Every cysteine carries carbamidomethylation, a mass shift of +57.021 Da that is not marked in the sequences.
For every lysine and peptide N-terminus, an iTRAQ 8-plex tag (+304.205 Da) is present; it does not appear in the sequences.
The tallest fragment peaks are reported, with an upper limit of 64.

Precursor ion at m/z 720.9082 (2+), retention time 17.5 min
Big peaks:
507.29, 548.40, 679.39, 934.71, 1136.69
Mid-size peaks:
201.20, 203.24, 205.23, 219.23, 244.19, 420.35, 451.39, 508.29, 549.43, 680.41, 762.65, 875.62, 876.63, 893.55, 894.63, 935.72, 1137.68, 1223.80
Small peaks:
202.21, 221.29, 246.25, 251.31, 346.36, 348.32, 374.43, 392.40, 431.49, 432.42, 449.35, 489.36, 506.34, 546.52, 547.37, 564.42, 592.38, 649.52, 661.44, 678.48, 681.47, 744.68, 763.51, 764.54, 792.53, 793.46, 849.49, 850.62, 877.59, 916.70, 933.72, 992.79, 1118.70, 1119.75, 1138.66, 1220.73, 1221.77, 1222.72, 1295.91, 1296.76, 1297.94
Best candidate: SN(deam)GDLTPK
Confidence in the match: very high
Next best: none close
PTMs: deamidation on N2
Theoretical neutral mass: 1439.8081 Da
Mass error: -4.4 ppm
Backbone bonds with an ion: 7 of 7
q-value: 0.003
Source protein: MARCKS-related protein (Marcksl1, Q9EPH2)
Observed mass: 1439.802 Da
Ions assigned: 392.40 is b1; 451.39 is y1; 489.36 is b2-H2O; 507.29 is b2; 508.29 is b2 isotope; 547.37 is b3-NH3; 548.40 is y2; 549.43 is y2 isotope; 564.42 is b3; 649.52 is y3; 661.44 is b4-H2O; 679.39 is b4; 680.41 is b4 isotope; 744.68 is y4-H2O; 762.65 is y4; 763.51 is y4 isotope; 792.53 is b5; 893.55 is b6; 894.63 is b6 isotope; 916.70 is y6-H2O; 934.71 is y6; 935.72 is y6 isotope

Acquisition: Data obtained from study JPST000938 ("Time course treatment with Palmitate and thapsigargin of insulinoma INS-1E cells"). Sample species: Rattus rattus. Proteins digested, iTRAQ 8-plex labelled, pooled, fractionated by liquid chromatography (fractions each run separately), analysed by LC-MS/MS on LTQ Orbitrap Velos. Recorded for this sample: material: INS-1E insulinoma cells; strain: INS-1E. Digested with trypsin. Spectra were recorded on LTQ Orbitrap Velos using CID fragmentation. Expect fragment mass errors of up to 0.5 m/z.